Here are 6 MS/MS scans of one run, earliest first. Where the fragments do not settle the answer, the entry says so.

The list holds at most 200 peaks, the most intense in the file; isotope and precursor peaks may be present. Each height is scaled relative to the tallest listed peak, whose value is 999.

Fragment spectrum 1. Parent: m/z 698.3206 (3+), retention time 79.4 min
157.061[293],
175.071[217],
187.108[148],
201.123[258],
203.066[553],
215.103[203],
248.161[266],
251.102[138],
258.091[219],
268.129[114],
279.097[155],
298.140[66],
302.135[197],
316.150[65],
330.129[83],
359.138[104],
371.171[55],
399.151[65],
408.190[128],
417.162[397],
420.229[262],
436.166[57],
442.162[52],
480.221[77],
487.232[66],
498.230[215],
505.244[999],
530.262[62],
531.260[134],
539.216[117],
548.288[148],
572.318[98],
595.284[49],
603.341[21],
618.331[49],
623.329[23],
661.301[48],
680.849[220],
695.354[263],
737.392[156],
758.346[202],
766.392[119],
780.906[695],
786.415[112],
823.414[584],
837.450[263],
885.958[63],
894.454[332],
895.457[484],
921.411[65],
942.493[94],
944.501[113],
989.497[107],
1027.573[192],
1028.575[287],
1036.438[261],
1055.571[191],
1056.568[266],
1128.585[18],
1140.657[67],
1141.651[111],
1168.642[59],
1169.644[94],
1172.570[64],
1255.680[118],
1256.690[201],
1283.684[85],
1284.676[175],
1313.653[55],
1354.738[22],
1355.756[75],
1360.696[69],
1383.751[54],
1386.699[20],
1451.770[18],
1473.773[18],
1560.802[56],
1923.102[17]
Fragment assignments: 420.229 [y3 +C[+57.0215]LK], 548.288 [y4 +Q], 695.354 [y5 +F], 766.392 [y6 +A], 823.414 [y7 +G], 894.454 [y8 +A], 498.230 [b4], 595.284 [b5 +P], 758.346 [b6 +Y], 921.411 [b7 +Y], 1036.438 [b8 +D], 531.260 [y4-NH3], 480.221 [b4-H2O], 436.166 [internal FQC[+57.0215]], 442.162 [internal YYD], 539.216 [internal PYYD]
Top candidate: SH[+15.9949]KEPYYDYAGAFQC[+57.0215]LK
Match confidence: toss-up
Measured neutral mass: 2091.940 Da

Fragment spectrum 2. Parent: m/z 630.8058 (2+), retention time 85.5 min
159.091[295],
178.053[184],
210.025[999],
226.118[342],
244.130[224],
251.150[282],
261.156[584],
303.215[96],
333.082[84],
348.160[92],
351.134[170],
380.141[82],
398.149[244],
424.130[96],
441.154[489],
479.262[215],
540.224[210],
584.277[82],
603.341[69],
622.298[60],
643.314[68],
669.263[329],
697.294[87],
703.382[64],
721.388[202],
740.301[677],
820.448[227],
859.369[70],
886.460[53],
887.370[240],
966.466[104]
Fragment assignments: 261.156 [y2 +NK], 721.388 [y6], 820.448 [y7 +V], 479.262 [y8++ +H], 441.154 [b3 +[+43.0058]-MEH], 540.224 [b4 +V], 669.263 [b5 +E], 740.301 [b6 +A], 887.370 [b7 +F], 244.130 [y2-NH3], 703.382 [y6-H2O], 859.369 [a7], 622.298 [precursor-NH3++]
Top candidate: [+43.0058]-MEHVEAFINK
Match confidence: very likely
Error: +0.2 ppm | Measured neutral mass: 1259.597 Da

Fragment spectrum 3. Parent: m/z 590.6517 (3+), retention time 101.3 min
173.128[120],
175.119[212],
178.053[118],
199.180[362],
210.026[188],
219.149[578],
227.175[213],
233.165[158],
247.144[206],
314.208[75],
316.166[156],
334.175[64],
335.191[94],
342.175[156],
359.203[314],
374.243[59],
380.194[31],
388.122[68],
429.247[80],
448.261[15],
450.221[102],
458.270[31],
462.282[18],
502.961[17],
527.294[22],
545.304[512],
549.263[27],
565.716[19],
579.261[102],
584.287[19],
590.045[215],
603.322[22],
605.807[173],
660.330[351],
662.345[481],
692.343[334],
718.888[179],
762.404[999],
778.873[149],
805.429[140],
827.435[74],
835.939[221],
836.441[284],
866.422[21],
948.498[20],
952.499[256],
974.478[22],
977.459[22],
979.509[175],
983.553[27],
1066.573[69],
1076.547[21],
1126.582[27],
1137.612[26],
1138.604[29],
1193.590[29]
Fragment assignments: none
Top candidate: no peptide assigned
Measured neutral mass: 1768.933 Da

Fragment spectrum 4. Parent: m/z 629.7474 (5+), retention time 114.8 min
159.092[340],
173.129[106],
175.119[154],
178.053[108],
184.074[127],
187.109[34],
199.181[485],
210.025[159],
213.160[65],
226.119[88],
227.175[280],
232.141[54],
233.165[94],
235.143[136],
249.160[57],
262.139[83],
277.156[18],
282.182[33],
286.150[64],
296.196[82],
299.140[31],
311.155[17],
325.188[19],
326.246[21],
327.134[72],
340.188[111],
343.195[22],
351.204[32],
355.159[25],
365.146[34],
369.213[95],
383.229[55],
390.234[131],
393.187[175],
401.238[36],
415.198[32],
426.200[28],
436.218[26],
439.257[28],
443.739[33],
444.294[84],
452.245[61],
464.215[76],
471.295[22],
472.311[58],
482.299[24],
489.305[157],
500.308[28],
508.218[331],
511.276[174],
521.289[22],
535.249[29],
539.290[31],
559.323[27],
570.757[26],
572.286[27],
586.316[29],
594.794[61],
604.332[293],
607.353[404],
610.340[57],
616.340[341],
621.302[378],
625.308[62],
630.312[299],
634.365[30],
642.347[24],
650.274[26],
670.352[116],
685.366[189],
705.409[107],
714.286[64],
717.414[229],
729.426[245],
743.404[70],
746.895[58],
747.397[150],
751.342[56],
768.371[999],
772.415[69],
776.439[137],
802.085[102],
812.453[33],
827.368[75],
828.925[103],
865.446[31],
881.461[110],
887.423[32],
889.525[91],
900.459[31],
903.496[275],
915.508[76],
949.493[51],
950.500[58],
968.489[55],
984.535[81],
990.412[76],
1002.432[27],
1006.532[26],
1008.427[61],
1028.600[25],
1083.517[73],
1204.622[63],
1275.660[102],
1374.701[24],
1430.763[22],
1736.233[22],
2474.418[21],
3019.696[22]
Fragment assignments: 262.139 [y2 +DK], 390.234 [y3 +K], 604.332 [y5 +DV], 717.414 [y6 +I], 903.496 [y7 +W], 452.245 [y7++], 1204.622 [y10 +DSV], 1275.660 [y11 +A], 227.175 [b2 +LL], 326.246 [b3 +V], 489.305 [b4 +Y], 187.109 [y3-NH3++], 586.316 [y5-H2O], 443.739 [y7-NH3++], 984.535 [y8-H2O], 471.295 [b4-H2O], 634.365 [b5-H2O], 199.181 [a2], 340.188 [internal PEL], 343.195 [internal DVK], 415.198 [internal WID], 426.200 [internal VYY], 439.257 [internal PELV], 159.092 [Imm-W]
Top candidate: LLVYYILHGEKTPELVADSVWIDVKDK isolated at M+1
Match confidence: very likely
Measured neutral mass: 3143.701 Da (M+1 peak)

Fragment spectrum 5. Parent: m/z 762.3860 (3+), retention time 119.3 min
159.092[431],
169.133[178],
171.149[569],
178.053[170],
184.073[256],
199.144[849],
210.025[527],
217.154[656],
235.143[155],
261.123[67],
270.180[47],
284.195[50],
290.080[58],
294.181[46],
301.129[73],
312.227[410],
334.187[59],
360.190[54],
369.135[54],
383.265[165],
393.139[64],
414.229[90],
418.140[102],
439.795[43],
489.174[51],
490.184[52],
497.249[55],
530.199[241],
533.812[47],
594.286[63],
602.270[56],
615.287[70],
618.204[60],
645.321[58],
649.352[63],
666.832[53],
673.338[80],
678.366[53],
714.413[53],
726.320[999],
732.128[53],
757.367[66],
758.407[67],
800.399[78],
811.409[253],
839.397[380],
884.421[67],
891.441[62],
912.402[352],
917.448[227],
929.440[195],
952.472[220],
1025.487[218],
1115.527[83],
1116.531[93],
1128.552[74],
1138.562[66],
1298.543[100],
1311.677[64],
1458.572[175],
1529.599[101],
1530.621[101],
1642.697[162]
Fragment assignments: 217.154 [y2 +VV], 199.144 [b2 +VV], 312.227 [b3 +I], 383.265 [b4 +A], 800.399 [b7 +C[+57.0215]EQ], 929.440 [b8 +E], 1115.527 [b9 +W], 1025.487 [b18-NH3++], 171.149 [a2], 284.195 [internal VIA], 334.187 [internal PVH], 393.139 [internal YGGD], 418.140 [internal C[+57.0215]EQ], 489.174 [internal AC[+57.0215]EQ], 497.249 [internal PVHY], 159.092 [Imm-W], 1116.531 [b9 iso1]
Top candidate: VVIAC[+57.0215]EQEWPVHYGGDIIVV isolated at M+2
Match confidence: very likely
Measured neutral mass: 2284.136 Da (M+2 peak)

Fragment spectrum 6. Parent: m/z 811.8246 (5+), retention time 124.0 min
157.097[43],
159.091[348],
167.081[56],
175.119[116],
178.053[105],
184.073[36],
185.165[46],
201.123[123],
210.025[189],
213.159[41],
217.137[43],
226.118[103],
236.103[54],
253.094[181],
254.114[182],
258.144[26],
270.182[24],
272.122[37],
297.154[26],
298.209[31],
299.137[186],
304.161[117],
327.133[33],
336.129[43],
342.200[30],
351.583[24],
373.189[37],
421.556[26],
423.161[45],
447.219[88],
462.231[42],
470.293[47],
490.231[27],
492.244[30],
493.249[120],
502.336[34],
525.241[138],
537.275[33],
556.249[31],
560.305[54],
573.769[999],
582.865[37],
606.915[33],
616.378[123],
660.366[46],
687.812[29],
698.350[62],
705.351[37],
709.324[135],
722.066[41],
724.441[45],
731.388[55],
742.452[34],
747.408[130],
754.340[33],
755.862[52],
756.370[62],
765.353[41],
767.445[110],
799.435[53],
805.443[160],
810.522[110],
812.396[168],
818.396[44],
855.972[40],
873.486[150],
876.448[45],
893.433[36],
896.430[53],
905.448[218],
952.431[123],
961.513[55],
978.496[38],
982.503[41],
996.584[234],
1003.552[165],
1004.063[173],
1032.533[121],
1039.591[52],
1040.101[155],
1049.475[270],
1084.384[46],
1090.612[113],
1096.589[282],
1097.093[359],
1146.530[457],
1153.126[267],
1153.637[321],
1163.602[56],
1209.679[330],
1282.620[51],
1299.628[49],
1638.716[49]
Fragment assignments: 175.119 [y1 +R], 493.249 [y4 +GFN], 709.324 [y6 +SE], 952.431 [y8 +GW], 1049.475 [y9 +P], 525.241 [y9++], 1146.530 [y10 +P], 573.769 [y10++], 258.144 [b5++], 742.452 [b7 +KV], 582.865 [b11++], 1003.552 [b19++], 1096.589 [b20++ +W], 731.388 [b20+++], 1153.126 [b21++ +I], 1209.679 [b22++ +L], 724.441 [b7-H2O], 157.097 [internal GV], 185.165 [internal VL-CO], 201.123 [internal VT], 213.159 [internal VL], 254.114 [internal PSS-H2O], 270.182 [internal LGV], 272.122 [internal PSS], 490.231 [internal PSSFA], 159.091 [Imm-W], 1004.063 [b19++ iso1], 1097.093 [b20++ iso1], 1153.637 [b21++ iso1]
Top candidate: SKAVEKVPVLLGVTNHEFGWILPSSFAPPGWSEGFNR isolated at M+2
Match confidence: very likely
Measured neutral mass: 4054.087 Da (M+2 peak)

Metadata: The sample was obtained from Salmo salar. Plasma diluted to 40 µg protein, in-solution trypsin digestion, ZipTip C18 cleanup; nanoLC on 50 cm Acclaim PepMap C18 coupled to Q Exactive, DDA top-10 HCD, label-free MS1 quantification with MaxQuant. The sample: material: blood plasma. The proteins had been digested by trypsin. Instrument = Q Exactive.